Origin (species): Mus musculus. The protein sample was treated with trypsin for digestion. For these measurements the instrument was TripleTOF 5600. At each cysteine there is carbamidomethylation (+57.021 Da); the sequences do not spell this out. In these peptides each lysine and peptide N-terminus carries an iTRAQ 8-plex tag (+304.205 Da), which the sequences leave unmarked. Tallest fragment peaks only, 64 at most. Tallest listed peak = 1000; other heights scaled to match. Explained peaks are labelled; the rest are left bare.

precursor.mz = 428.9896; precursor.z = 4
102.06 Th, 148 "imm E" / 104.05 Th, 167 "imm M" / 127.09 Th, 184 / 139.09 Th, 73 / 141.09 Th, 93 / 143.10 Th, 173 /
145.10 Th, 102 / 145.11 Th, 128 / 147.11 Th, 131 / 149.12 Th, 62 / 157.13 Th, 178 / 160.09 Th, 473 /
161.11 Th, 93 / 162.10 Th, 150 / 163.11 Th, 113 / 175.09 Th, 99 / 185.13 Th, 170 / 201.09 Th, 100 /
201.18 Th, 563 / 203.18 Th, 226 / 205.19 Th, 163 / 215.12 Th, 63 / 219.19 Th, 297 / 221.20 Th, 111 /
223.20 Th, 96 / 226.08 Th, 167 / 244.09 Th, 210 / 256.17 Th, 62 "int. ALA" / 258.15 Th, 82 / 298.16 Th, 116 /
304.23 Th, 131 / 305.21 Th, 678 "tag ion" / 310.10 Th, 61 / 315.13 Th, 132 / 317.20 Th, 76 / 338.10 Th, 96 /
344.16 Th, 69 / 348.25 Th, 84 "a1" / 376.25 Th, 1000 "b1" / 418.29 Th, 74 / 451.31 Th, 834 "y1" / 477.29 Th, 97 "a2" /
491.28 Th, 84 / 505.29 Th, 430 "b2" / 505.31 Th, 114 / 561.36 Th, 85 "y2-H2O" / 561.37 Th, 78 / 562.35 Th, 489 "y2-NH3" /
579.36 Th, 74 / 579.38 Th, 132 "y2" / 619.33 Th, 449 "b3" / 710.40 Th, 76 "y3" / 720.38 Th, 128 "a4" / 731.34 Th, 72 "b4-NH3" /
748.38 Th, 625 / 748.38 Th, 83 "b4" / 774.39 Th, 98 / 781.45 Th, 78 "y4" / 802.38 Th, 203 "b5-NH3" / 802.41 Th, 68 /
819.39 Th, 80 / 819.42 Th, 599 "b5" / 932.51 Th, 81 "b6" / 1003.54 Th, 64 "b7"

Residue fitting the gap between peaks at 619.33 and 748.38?
It works out to 129.05, which fits glutamate (E) (residue mass 129.04).

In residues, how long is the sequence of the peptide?
10 residues.

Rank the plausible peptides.
AENEALAMQK
Confidence in the match: 99%

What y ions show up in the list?
y1, y2, y3 and y4.

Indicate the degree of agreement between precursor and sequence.
By calculation the m/z is 428.9920, which means an error of -5.6 ppm.